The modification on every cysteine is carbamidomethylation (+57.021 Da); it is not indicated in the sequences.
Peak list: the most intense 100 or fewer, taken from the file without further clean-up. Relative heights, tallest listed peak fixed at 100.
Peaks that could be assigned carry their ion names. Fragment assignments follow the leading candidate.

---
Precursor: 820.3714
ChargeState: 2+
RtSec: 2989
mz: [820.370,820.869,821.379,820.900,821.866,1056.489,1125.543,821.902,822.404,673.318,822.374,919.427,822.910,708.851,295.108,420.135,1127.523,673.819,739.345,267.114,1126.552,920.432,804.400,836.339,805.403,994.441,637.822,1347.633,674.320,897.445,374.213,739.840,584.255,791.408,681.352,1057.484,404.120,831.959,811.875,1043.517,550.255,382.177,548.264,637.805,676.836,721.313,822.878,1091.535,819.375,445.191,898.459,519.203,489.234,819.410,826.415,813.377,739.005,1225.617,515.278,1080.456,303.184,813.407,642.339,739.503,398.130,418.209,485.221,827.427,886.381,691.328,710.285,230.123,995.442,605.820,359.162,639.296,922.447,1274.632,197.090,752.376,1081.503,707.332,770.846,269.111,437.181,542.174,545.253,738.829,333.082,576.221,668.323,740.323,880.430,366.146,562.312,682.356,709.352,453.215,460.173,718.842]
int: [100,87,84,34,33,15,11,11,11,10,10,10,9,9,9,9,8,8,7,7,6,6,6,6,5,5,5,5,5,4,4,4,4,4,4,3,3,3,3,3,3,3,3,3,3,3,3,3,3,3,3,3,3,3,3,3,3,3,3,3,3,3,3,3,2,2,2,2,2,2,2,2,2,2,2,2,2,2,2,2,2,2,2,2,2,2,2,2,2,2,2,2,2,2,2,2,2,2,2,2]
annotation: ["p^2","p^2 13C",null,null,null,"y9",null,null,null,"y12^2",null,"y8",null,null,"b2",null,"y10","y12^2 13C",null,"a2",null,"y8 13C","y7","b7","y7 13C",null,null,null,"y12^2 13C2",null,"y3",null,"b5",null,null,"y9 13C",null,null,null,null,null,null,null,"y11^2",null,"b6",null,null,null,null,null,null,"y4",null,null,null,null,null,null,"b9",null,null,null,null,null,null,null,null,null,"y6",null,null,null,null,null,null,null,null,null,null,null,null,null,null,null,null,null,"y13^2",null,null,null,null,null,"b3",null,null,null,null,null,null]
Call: YMAFAHDLMADAQR (confident, 99%)
Mods: none
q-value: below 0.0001
Protein: Arylsulfatase A (ARSA, P15289)
Residues: 201-214
Order taken from the database: A12-R14

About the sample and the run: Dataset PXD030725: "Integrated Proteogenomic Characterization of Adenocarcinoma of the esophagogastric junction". Sampled organism(s): Homo sapiens. Conditions of this sample: material: esophagogastric junction tissue. The proteins had been digested by trypsin. MS used: autoflex.